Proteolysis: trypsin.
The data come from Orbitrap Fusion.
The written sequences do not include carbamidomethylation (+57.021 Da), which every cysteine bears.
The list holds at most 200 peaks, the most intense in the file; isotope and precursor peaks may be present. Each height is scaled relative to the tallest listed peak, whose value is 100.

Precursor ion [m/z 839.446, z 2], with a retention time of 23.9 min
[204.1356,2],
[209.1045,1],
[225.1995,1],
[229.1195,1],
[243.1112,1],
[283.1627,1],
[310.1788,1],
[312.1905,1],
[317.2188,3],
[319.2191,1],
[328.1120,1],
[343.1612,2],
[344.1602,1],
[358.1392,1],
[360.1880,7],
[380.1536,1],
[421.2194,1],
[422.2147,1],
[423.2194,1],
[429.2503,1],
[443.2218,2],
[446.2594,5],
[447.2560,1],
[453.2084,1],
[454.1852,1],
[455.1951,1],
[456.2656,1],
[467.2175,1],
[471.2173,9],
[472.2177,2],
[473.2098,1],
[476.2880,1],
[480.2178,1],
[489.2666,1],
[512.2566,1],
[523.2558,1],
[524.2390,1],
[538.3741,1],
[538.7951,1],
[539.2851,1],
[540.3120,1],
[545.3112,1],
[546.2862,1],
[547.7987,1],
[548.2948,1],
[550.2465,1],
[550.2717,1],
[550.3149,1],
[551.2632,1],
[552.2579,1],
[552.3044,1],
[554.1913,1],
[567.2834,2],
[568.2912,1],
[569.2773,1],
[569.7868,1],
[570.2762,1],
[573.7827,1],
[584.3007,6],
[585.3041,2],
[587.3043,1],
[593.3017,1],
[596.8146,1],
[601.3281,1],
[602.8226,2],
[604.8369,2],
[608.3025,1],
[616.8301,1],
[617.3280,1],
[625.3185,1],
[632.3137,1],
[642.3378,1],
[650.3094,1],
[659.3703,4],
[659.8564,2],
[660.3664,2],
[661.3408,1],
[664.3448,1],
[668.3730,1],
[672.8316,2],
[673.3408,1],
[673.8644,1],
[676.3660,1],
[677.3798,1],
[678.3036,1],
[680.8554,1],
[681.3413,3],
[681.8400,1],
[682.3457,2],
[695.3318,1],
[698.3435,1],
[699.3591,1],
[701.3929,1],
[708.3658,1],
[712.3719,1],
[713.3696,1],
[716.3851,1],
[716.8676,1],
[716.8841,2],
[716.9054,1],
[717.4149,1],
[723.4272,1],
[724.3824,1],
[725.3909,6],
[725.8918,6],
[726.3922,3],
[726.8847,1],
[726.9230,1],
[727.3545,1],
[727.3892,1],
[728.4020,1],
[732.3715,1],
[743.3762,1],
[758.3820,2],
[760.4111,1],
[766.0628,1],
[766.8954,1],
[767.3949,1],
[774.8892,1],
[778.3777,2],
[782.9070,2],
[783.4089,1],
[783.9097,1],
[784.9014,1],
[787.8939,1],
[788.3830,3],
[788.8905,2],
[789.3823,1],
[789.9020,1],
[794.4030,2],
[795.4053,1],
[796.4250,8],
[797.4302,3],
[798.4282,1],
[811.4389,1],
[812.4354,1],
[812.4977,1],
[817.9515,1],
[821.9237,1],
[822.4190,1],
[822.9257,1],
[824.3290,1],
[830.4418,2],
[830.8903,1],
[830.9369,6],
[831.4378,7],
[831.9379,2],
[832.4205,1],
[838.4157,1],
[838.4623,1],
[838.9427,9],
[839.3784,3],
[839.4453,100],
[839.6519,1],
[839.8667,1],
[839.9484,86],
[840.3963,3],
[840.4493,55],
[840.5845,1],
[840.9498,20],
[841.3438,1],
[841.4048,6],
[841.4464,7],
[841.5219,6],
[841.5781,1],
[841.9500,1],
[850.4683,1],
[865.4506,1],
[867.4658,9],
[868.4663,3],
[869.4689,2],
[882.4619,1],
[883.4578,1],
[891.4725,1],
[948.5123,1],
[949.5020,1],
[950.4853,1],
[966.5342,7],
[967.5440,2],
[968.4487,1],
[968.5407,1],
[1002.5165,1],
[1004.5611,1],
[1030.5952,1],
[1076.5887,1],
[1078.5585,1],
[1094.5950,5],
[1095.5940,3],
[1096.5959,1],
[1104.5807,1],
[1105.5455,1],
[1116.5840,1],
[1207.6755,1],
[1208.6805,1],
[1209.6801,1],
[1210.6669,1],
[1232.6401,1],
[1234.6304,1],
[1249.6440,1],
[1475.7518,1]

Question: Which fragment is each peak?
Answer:
y2+	204.14
int AH	209.10
b2+	229.12
y3+	317.22
b3+	343.16
int VAHN	422.21
a4+	443.22
y4+	446.26
b4-H2O+	453.21
b4-NH3+	454.19
b4+	471.22
b4+ isotope	472.22
int HNVE	480.22
y10-H2O++	538.80
y10-NH3++	539.29
y10++	547.80
b10++	567.28
b5+	584.30
b5+ isotope	585.30
b11-NH3++	608.30
b11++	616.83
b11++ isotope	617.33
y6-NH3+	642.34
y6+	659.37
y12-NH3++	659.86
y12++	668.37
b12-NH3++	672.83
b12++	681.34
b12++ isotope	681.84
b12++ 2nd isotope	682.35
b6-NH3+	695.33
b6+	712.37
y13-H2O++	716.39
y13-NH3++	716.88
y13++	725.39
y13++ isotope	725.89
y13++ 2nd isotope	726.39
y14++	782.91
y14++ isotope	783.41
y14++ 2nd isotope	783.91
b7-NH3+	794.40
b7-NH3+ isotope	795.41
y7+	796.43
y7+ isotope	797.43
y7+ 2nd isotope	798.43
b7+	811.44
b7+ isotope	812.44
prec-H2O++	830.44
prec-NH3++	830.94
prec-NH3++ isotope	831.44
prec-NH3++ 2nd isotope	831.94
prec++	839.45
prec++ isotope	839.95
prec++ 2nd isotope	840.45
prec++ 3rd isotope	840.95
b8-NH3+	865.45
y8+	867.47
y8+ isotope	868.47
y8+ 2nd isotope	869.47
b8+	882.46
b8+ isotope	883.46
y9-H2O+	948.51
y9-NH3+	949.50
y9+	966.53
y9+ isotope	967.54
y9+ 2nd isotope	968.54
y10-H2O+	1076.59
y10+	1094.60
y10+ isotope	1095.59
y10+ 2nd isotope	1096.60
y11+	1207.68
y11+ isotope	1208.68
y11+ 2nd isotope	1209.68
b11+	1232.64

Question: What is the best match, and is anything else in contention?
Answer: LDNQIQVAHNVEIGK
How sure: 99%

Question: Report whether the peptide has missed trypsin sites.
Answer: No, none.

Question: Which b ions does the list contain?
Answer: b2, b3, b4, b5, b6, b7, b8, b10, b11 and b12.